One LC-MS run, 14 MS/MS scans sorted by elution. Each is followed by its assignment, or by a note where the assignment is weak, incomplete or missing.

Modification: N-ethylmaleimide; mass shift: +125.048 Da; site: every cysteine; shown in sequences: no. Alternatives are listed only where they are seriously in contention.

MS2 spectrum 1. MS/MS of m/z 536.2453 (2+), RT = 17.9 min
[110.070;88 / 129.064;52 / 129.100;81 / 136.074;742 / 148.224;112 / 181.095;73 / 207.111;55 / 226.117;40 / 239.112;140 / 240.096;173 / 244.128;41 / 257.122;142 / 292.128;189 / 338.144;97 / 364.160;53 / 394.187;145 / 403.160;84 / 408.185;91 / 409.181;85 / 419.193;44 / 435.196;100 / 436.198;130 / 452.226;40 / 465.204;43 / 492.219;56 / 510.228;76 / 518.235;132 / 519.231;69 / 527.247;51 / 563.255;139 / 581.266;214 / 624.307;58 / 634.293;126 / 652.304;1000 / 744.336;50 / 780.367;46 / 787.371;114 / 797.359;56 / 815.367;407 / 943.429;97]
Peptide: no reliable match

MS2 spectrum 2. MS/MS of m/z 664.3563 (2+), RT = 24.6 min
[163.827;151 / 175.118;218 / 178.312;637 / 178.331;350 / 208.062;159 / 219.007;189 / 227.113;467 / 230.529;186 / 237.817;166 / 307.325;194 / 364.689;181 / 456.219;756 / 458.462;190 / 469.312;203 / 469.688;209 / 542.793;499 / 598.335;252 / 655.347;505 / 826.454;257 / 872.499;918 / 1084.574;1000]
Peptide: SRPDGTVLQQAR
Match confidence: fairly confident
Intensity explained: 63%
Protein match: BY PROTMAP: gi|472580375|gb|EMS18182.1| telomeric DNA binding protein [Rhodosporidium toruloides NP11] gi|647402902|emb|CDR49088.1| RHTO0S23e00386g1_1 [Rhodosporidium toruloides] (FGENESH: predicted gene_5.179, A0A0K3CD09)
Labelled peaks:
[163.827;151 unknown / 175.118;218 y1 / 178.312;637 unknown / 178.331;350 unknown / 208.062;159 unknown / 219.007;189 unknown / 227.113;467 b2-17 / 230.529;186 unknown / 237.817;166 unknown / 307.325;194 unknown / 364.689;181 unknown / 456.219;756 b4 / 458.462;190 unknown / 469.312;203 unknown / 469.688;209 unknown / 542.793;499 y10^2+ / 598.335;252 y5-17 / 655.347;505 prec-18^2+ / 826.454;257 b8 / 872.499;918 y8 / 1084.574;1000 y10]

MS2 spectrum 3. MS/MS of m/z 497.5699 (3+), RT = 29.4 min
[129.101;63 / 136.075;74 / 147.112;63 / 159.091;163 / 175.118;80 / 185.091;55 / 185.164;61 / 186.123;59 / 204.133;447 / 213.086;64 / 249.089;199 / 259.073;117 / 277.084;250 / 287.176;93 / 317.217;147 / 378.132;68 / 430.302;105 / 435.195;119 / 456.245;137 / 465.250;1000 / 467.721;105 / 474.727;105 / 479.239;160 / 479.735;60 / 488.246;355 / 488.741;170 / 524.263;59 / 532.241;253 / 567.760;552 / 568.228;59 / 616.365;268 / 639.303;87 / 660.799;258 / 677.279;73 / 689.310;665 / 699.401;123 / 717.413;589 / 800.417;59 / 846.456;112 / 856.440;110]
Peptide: LGWAEESGSEGGRR
Match confidence: fairly confident
Intensity explained: 27%
Labelled peaks:
[129.101;63 unknown / 136.075;74 unknown / 147.112;63 unknown / 159.091;163 W immonium / 175.118;80 y1 / 185.091;55 unknown / 185.164;61 unknown / 186.123;59 unknown / 204.133;447 unknown / 213.086;64 unknown / 249.089;199 unknown / 259.073;117 unknown / 277.084;250 unknown / 287.176;93 unknown / 317.217;147 unknown / 378.132;68 unknown / 430.302;105 unknown / 435.195;119 unknown / 456.245;137 unknown / 465.250;1000 unknown / 467.721;105 y9^2+ / 474.727;105 unknown / 479.239;160 unknown / 479.735;60 unknown / 488.246;355 unknown / 488.741;170 unknown / 524.263;59 unknown / 532.241;253 y10^2+ / 567.760;552 y11^2+ / 568.228;59 unknown / 616.365;268 unknown / 639.303;87 unknown / 660.799;258 y12^2+ / 677.279;73 unknown / 689.310;665 y13^2+ / 699.401;123 unknown / 717.413;589 unknown / 800.417;59 unknown / 846.456;112 unknown / 856.440;110 unknown]

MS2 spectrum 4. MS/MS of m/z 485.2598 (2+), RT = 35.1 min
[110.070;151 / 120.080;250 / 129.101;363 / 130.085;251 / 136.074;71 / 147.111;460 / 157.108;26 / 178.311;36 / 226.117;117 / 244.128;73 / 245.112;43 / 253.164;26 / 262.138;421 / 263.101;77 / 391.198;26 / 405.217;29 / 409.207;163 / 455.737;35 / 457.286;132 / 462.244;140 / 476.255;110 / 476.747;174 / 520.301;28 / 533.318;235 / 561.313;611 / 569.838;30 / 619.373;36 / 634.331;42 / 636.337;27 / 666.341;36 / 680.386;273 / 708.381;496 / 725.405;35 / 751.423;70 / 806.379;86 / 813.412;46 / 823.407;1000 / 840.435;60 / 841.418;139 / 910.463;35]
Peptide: RFTGVFDK
Match confidence: confident
Intensity explained: 83%
Protein match: Acyl-CoA N-acyltransferase (FGENESH: predicted gene_3.40, A0A0K3CA32)
Labelled peaks:
[110.070;151 unknown / 120.080;250 F immonium / 129.101;363 y1-18 / 130.085;251 y1-17 / 136.074;71 unknown / 147.111;460 y1 / 157.108;26 unknown / 178.311;36 unknown / 226.117;117 unknown / 244.128;73 y2-18 / 245.112;43 y2-17 / 253.164;26 unknown / 262.138;421 y2 / 263.101;77 internal FD / 391.198;26 y3-18 / 405.217;29 unknown / 409.207;163 y3 / 455.737;35 unknown / 457.286;132 unknown / 462.244;140 b4 / 476.255;110 prec-18^2+ / 476.747;174 prec-17^2+ / 520.301;28 unknown / 533.318;235 a5 / 561.313;611 b5 / 569.838;30 unknown / 619.373;36 unknown / 634.331;42 unknown / 636.337;27 unknown / 666.341;36 y6 / 680.386;273 a6 / 708.381;496 b6 / 725.405;35 unknown / 751.423;70 unknown / 806.379;86 b7-17 / 813.412;46 y7 / 823.407;1000 b7 / 840.435;60 unknown / 841.418;139 unknown / 910.463;35 unknown]

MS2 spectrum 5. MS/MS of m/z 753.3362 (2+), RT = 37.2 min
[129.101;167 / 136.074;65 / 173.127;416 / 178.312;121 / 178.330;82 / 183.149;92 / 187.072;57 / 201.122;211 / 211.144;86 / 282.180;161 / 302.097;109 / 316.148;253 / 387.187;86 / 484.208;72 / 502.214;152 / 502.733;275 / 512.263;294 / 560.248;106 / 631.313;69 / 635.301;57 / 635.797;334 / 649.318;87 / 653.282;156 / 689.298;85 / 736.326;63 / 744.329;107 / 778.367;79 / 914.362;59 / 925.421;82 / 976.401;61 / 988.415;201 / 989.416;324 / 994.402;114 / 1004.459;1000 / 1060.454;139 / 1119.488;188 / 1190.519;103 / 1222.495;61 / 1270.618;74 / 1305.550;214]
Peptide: unassigned

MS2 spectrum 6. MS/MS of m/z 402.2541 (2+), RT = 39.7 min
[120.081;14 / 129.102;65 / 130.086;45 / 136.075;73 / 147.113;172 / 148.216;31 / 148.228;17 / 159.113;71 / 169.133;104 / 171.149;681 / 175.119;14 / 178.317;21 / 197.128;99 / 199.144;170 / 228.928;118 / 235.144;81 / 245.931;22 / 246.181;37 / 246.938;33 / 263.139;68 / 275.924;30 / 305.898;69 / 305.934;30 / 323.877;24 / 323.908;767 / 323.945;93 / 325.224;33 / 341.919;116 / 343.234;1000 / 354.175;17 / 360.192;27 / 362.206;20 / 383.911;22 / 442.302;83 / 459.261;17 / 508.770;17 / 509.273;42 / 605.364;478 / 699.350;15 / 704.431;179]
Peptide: VVYVPVK
Match confidence: confident
Intensity explained: 68%
Labelled peaks:
[120.081;14 unknown / 129.102;65 y1-18 / 130.086;45 y1-17 / 136.075;73 Y immonium / 147.113;172 y1 / 148.216;31 unknown / 148.228;17 unknown / 159.113;71 unknown / 169.133;104 internal VP-28 / 171.149;681 a2 / 175.119;14 unknown / 178.317;21 unknown / 197.128;99 internal VP / 199.144;170 b2 / 228.928;118 unknown / 235.144;81 internal VY-28 / 245.931;22 unknown / 246.181;37 y2 / 246.938;33 unknown / 263.139;68 internal VY / 275.924;30 unknown / 305.898;69 unknown / 305.934;30 unknown / 323.877;24 unknown / 323.908;767 unknown / 323.945;93 unknown / 325.224;33 y3-18 / 341.919;116 unknown / 343.234;1000 y3 / 354.175;17 unknown / 360.192;27 internal YVP / 362.206;20 b3 / 383.911;22 unknown / 442.302;83 y4 / 459.261;17 internal VYVP / 508.770;17 unknown / 509.273;42 unknown / 605.364;478 y5 / 699.350;15 unknown / 704.431;179 y6]

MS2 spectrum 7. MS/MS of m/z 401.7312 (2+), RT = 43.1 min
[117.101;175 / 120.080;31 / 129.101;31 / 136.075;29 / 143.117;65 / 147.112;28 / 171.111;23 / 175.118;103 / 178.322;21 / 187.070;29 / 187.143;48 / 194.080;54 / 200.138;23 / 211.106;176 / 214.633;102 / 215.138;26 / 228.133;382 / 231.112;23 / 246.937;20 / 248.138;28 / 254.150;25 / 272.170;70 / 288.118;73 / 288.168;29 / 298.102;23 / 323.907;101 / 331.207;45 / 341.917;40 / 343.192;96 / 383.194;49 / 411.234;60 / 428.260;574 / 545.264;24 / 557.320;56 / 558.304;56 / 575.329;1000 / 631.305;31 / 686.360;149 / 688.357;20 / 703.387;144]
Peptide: VQFPGVR
Match confidence: fairly confident
Intensity explained: 71%
Labelled peaks:
[117.101;175 unknown / 120.080;31 F immonium / 129.101;31 unknown / 136.075;29 unknown / 143.117;65 unknown / 147.112;28 unknown / 171.111;23 unknown / 175.118;103 y1 / 178.322;21 unknown / 187.070;29 unknown / 187.143;48 unknown / 194.080;54 unknown / 200.138;23 a2 / 211.106;176 b2-17 / 214.633;102 y4^2+ / 215.138;26 unknown / 228.133;382 b2 / 231.112;23 unknown / 246.937;20 unknown / 248.138;28 unknown / 254.150;25 internal PGV / 272.170;70 unknown / 288.118;73 unknown / 288.168;29 y5^2+ / 298.102;23 unknown / 323.907;101 unknown / 331.207;45 y3 / 341.917;40 unknown / 343.192;96 unknown / 383.194;49 unknown / 411.234;60 y4-17 / 428.260;574 y4 / 545.264;24 unknown / 557.320;56 unknown / 558.304;56 y5-17 / 575.329;1000 y5 / 631.305;31 unknown / 686.360;149 y6-17 / 688.357;20 unknown / 703.387;144 y6]

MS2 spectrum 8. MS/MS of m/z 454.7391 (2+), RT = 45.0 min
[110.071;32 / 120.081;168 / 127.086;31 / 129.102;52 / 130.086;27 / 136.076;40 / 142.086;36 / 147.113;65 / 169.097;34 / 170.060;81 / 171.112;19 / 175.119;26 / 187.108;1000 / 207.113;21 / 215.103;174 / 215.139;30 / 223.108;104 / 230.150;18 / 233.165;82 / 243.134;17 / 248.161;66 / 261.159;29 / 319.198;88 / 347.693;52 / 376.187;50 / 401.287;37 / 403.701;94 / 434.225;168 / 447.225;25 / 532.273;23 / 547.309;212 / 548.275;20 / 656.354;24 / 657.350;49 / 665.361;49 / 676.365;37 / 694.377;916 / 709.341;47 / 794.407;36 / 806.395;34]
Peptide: DVFIDATK
Match confidence: confident
Intensity explained: 78%
Labelled peaks:
[110.071;32 unknown / 120.081;168 F immonium / 127.086;31 unknown / 129.102;52 y1-18 / 130.086;27 y1-17 / 136.076;40 unknown / 142.086;36 unknown / 147.113;65 y1 / 169.097;34 unknown / 170.060;81 unknown / 171.112;19 unknown / 175.119;26 unknown / 187.108;1000 a2 / 207.113;21 unknown / 215.103;174 b2 / 215.139;30 unknown / 223.108;104 unknown / 230.150;18 y2-18 / 233.165;82 internal FI-28 / 243.134;17 unknown / 248.161;66 y2 / 261.159;29 internal FI / 319.198;88 y3 / 347.693;52 y6^2+ / 376.187;50 internal FID / 401.287;37 unknown / 403.701;94 unknown / 434.225;168 y4 / 447.225;25 internal FIDA / 532.273;23 unknown / 547.309;212 y5 / 548.275;20 unknown / 656.354;24 unknown / 657.350;49 unknown / 665.361;49 unknown / 676.365;37 y6-18 / 694.377;916 y6 / 709.341;47 unknown / 794.407;36 unknown / 806.395;34 unknown]

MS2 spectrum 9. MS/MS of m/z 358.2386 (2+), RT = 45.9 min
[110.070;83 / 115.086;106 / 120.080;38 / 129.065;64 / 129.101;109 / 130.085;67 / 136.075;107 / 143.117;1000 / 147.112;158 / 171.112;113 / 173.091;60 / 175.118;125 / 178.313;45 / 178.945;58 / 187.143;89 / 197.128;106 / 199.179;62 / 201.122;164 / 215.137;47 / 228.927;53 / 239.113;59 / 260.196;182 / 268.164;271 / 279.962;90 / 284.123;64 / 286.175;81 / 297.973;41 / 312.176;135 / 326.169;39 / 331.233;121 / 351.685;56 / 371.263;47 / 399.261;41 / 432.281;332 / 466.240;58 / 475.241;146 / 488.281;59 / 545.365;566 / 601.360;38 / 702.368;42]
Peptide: GIITALK
Match confidence: fairly confident
Intensity explained: 65%
Labelled peaks:
[110.070;83 unknown / 115.086;106 unknown / 120.080;38 unknown / 129.065;64 unknown / 129.101;109 y1-18 / 130.085;67 y1-17 / 136.075;107 unknown / 143.117;1000 a2 / 147.112;158 y1 / 171.112;113 b2 / 173.091;60 internal TA / 175.118;125 unknown / 178.313;45 unknown / 178.945;58 unknown / 187.143;89 internal IT-28 / 197.128;106 internal IT-18 / 199.179;62 unknown / 201.122;164 unknown / 215.137;47 internal IT / 228.927;53 unknown / 239.113;59 unknown / 260.196;182 y2 / 268.164;271 internal ITA-18 / 279.962;90 unknown / 284.123;64 unknown / 286.175;81 internal ITA / 297.973;41 unknown / 312.176;135 unknown / 326.169;39 unknown / 331.233;121 y3 / 351.685;56 unknown / 371.263;47 unknown / 399.261;41 internal IITA / 432.281;332 y4 / 466.240;58 unknown / 475.241;146 unknown / 488.281;59 unknown / 545.365;566 y5 / 601.360;38 unknown / 702.368;42 unknown]

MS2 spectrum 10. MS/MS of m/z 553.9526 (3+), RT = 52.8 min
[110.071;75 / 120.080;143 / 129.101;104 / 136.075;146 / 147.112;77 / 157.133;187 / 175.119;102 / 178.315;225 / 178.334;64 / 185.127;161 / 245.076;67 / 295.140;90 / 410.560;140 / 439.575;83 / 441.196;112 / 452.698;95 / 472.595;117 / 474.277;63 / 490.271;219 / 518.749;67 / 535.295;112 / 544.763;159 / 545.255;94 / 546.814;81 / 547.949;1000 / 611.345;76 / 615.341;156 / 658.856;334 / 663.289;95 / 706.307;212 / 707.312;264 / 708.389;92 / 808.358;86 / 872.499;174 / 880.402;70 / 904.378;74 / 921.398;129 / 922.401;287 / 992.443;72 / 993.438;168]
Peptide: EDVSHLSGYDLLRR
Match confidence: fairly confident
Intensity explained: 41%
Protein match: Putative Exopolyphosphatase (FGENESH: predicted gene_6.365, A0A0K3CG82)
Labelled peaks:
[110.071;75 H immonium / 120.080;143 unknown / 129.101;104 unknown / 136.075;146 Y immonium / 147.112;77 unknown / 157.133;187 unknown / 175.119;102 y1 / 178.315;225 unknown / 178.334;64 unknown / 185.127;161 unknown / 245.076;67 b2 / 295.140;90 unknown / 410.560;140 unknown / 439.575;83 y11^3+ / 441.196;112 unknown / 452.698;95 unknown / 472.595;117 y12^3+ / 474.277;63 unknown / 490.271;219 y8^2+ / 518.749;67 unknown / 535.295;112 unknown / 544.763;159 unknown / 545.255;94 unknown / 546.814;81 y9^2+ / 547.949;1000 prec-18^3+ / 611.345;76 unknown / 615.341;156 y10^2+ / 658.856;334 y11^2+ / 663.289;95 unknown / 706.307;212 unknown / 707.312;264 unknown / 708.389;92 y12^2+ / 808.358;86 unknown / 872.499;174 unknown / 880.402;70 unknown / 904.378;74 unknown / 921.398;129 unknown / 922.401;287 unknown / 992.443;72 unknown / 993.438;168 unknown]

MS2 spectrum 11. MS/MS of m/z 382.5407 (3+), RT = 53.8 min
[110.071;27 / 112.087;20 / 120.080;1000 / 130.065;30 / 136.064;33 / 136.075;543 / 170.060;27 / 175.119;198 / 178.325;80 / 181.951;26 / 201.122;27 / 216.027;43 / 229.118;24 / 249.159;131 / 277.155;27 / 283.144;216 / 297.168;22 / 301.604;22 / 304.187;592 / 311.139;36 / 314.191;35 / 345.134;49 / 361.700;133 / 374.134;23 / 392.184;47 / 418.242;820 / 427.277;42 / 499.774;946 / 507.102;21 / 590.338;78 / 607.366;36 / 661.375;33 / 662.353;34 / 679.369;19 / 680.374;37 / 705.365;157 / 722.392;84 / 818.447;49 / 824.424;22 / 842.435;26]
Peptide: FYLDYIRR
Match confidence: fairly confident
Intensity explained: 90%
Labelled peaks:
[110.071;27 unknown / 112.087;20 R-17 immonium / 120.080;1000 F immonium / 130.065;30 unknown / 136.064;33 unknown / 136.075;543 Y immonium / 170.060;27 unknown / 175.119;198 y1 / 178.325;80 unknown / 181.951;26 unknown / 201.122;27 internal LD-28 / 216.027;43 unknown / 229.118;24 internal LD / 249.159;131 internal YL-28 / 277.155;27 internal YL / 283.144;216 a2 / 297.168;22 unknown / 301.604;22 unknown / 304.187;592 y4^2+ / 311.139;36 b2 / 314.191;35 y2-17 / 345.134;49 unknown / 361.700;133 y5^2+ / 374.134;23 unknown / 392.184;47 internal YLD / 418.242;820 y6^2+ / 427.277;42 y3-17 / 499.774;946 y7^2+ / 507.102;21 unknown / 590.338;78 y4-17 / 607.366;36 y4 / 661.375;33 unknown / 662.353;34 unknown / 679.369;19 unknown / 680.374;37 unknown / 705.365;157 y5-17 / 722.392;84 y5 / 818.447;49 y6-17 / 824.424;22 unknown / 842.435;26 unknown]

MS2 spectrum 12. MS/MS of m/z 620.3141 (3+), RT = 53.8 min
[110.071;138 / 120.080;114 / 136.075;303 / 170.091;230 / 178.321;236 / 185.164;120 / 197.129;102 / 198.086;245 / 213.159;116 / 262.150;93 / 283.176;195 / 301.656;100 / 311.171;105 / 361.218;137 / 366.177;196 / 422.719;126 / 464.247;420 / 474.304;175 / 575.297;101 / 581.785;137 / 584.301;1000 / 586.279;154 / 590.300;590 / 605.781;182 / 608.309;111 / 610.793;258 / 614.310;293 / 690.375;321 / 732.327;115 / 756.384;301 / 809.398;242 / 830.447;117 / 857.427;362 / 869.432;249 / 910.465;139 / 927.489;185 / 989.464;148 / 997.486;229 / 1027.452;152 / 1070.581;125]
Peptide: QLSGPHELSGYSELVSR
Match confidence: fairly confident
Intensity explained: 37%
Labelled peaks:
[110.071;138 H immonium / 120.080;114 unknown / 136.075;303 Y immonium / 170.091;230 unknown / 178.321;236 unknown / 185.164;120 unknown / 197.129;102 unknown / 198.086;245 unknown / 213.159;116 unknown / 262.150;93 y2 / 283.176;195 unknown / 301.656;100 b6-18^2+ / 311.171;105 b3-18 / 361.218;137 y3 / 366.177;196 b7-18^2+ / 422.719;126 b8-18^2+ / 464.247;420 unknown / 474.304;175 y4 / 575.297;101 unknown / 581.785;137 unknown / 584.301;1000 unknown / 586.279;154 unknown / 590.300;590 unknown / 605.781;182 unknown / 608.309;111 unknown / 610.793;258 unknown / 614.310;293 prec-18^3+ / 690.375;321 y6 / 732.327;115 b7-17 / 756.384;301 unknown / 809.398;242 y15^2+ / 830.447;117 unknown / 857.427;362 y16-17^2+ / 869.432;249 unknown / 910.465;139 y8 / 927.489;185 unknown / 989.464;148 b10-17 / 997.486;229 y9 / 1027.452;152 unknown / 1070.581;125 unknown]

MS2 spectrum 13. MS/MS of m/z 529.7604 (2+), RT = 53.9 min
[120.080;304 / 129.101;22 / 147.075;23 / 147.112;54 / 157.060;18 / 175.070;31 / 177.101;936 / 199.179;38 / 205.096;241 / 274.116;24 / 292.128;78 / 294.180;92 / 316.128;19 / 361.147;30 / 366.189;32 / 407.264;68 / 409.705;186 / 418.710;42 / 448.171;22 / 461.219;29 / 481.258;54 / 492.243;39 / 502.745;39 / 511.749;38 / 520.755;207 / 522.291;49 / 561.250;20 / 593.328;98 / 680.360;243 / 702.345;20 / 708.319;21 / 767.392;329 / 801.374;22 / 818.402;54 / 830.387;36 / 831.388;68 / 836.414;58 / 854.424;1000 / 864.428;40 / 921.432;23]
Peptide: GFSSSADLFK
Match confidence: fairly confident
Intensity explained: 84%
Labelled peaks:
[120.080;304 F immonium / 129.101;22 y1-18 / 147.075;23 internal SS-28 / 147.112;54 y1 / 157.060;18 internal SS-18 / 175.070;31 internal SS / 177.101;936 a2 / 199.179;38 unknown / 205.096;241 b2 / 274.116;24 b3-18 / 292.128;78 b3 / 294.180;92 y2 / 316.128;19 unknown / 361.147;30 b4-18 / 366.189;32 unknown / 407.264;68 y3 / 409.705;186 unknown / 418.710;42 y8-18^2+ / 448.171;22 unknown / 461.219;29 unknown / 481.258;54 unknown / 492.243;39 y9-18^2+ / 502.745;39 unknown / 511.749;38 unknown / 520.755;207 prec-18^2+ / 522.291;49 y4 / 561.250;20 unknown / 593.328;98 y5 / 680.360;243 y6 / 702.345;20 unknown / 708.319;21 unknown / 767.392;329 y7 / 801.374;22 unknown / 818.402;54 unknown / 830.387;36 unknown / 831.388;68 unknown / 836.414;58 y8-18 / 854.424;1000 y8 / 864.428;40 unknown / 921.432;23 unknown]

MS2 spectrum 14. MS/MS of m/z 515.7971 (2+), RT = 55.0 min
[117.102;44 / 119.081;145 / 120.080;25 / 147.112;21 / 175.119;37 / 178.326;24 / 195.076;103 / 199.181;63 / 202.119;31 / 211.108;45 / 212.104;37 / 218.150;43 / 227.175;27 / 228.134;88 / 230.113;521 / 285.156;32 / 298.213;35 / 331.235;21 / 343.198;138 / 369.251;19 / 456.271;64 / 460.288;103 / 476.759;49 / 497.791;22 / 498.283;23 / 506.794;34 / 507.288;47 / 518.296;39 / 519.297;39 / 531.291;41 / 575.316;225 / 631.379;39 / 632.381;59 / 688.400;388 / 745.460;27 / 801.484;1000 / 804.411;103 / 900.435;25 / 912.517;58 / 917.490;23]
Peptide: TQLLDTLAR
Match confidence: fairly confident
Intensity explained: 71%
Protein match: Midasin (FGENESH: predicted gene_6.433, A0A0K3CGH4)
Labelled peaks:
[117.102;44 unknown / 119.081;145 unknown / 120.080;25 unknown / 147.112;21 unknown / 175.119;37 y1 / 178.326;24 unknown / 195.076;103 unknown / 199.181;63 internal LL-28 / 202.119;31 a2 / 211.108;45 unknown / 212.104;37 b2-18 / 218.150;43 unknown / 227.175;27 internal LL / 228.134;88 unknown / 230.113;521 b2 / 285.156;32 unknown / 298.213;35 unknown / 331.235;21 unknown / 343.198;138 b3 / 369.251;19 unknown / 456.271;64 y8-18^2+ / 460.288;103 y4 / 476.759;49 unknown / 497.791;22 unknown / 498.283;23 unknown / 506.794;34 prec-18^2+ / 507.288;47 prec-17^2+ / 518.296;39 unknown / 519.297;39 unknown / 531.291;41 unknown / 575.316;225 y5 / 631.379;39 unknown / 632.381;59 unknown / 688.400;388 y6 / 745.460;27 unknown / 801.484;1000 y7 / 804.411;103 unknown / 900.435;25 unknown / 912.517;58 y8-17 / 917.490;23 unknown]

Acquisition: Species listed for the study: Yarrowia lipolytica and Rhodotorula toruloides. Cleaved with trypsin. Spectra were acquired by HCD fragmentation.